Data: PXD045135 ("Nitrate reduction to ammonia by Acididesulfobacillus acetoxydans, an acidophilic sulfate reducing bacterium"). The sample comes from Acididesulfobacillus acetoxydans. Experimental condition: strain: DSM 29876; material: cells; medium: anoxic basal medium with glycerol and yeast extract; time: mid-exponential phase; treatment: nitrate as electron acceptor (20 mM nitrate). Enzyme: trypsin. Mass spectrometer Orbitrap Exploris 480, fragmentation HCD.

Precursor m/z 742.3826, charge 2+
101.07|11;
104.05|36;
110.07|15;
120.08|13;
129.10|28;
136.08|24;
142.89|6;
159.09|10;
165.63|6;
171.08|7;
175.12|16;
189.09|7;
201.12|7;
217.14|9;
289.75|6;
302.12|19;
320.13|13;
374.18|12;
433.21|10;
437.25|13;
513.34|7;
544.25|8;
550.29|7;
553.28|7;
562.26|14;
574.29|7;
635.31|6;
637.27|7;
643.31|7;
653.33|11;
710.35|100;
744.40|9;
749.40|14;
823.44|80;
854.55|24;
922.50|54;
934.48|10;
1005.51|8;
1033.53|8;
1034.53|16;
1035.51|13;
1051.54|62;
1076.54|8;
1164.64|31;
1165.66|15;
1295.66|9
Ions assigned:
175.12 y(1) +R
437.25 y(3) +YV
653.33 y(5) +TD
710.35 y(6) +G
823.44 y(7) +L
922.50 y(8) +V
1051.54 y(9) +E
1164.64 y(10) +L
1295.66 y(11) +M
189.09 b(2) +TS
320.13 b(3) +M
433.21 b(4) +L
562.26 b(5) +E
635.31 y(5)-18
1033.53 y(9)-18
1034.53 y(9)-17
171.08 b(2)-18
302.12 b(3)-18
544.25 b(5)-18
643.31 b(6)-18
374.18 int(MLE)
104.05 imm(M)
136.08 imm(Y)
Proposed peptide: TSMLEVLGTDYVR (very strong, 99%)
Bonds covered: 9 of 12 | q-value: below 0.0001 | Precursor neutral mass: 1482.751 Da | Order not fixed by the main ion series: T1-S2, T9-D10, Y11-V12